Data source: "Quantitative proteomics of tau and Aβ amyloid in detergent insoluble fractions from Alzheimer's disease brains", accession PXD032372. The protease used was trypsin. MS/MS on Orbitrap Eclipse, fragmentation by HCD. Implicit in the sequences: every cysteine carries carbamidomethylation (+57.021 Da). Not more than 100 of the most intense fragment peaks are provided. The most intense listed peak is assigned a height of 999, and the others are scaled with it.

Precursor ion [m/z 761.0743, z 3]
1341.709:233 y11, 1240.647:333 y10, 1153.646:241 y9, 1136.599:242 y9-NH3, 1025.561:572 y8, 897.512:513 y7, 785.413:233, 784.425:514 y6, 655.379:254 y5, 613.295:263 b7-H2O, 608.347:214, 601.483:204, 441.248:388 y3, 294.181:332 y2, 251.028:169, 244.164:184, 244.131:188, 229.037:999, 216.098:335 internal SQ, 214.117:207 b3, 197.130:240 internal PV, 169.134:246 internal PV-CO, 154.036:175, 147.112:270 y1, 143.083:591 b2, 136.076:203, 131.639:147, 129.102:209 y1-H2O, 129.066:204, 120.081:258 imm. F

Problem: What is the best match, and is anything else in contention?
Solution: AAATTSQPVLTSQQIETIFFK (99%)

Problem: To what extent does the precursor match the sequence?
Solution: The theoretical value, m/z 761.0740, yields a relative error of +0.4 ppm.